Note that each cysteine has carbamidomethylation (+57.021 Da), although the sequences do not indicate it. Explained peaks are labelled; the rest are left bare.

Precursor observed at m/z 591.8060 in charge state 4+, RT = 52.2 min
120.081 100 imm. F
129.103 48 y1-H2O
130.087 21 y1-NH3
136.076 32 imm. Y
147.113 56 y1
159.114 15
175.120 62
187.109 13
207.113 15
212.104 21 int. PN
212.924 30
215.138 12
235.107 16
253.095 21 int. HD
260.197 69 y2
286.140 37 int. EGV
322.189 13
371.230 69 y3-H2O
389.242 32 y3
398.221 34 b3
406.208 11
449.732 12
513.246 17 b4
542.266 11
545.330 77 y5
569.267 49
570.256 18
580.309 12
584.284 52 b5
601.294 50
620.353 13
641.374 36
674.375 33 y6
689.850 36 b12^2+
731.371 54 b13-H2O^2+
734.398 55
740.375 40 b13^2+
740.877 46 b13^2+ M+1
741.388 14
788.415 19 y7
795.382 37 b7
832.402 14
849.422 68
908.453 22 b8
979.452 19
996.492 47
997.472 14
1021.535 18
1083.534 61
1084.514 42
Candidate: LFHDAPNILHYGTPNEGVEIK
Estimated confidence: very strong
Modifications: none
Chemical formula: C108H162N28O32
Monoisotopic mass: 2363.1910 Da
Explained intensity: 57%
Backbone bonds with an ion: 13 of 20
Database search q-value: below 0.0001
From protein: Methionine aminopeptidase (map, Q57CL4)

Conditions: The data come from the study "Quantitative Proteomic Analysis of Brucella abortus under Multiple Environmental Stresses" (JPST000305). The sample was obtained from Brucella abortus. Cells were washed, sonicated in lysis buffer, then proteins were reduced, alkylated and trypsin-digested in solution. Nano-LC C18, 195 min gradient, Q Exactive HF, data-dependent top-15 HCD, label-free quantification with Proteome Discoverer/SEQUEST. Sample details: strain: 104-M; material: cells. Digestion: trypsin.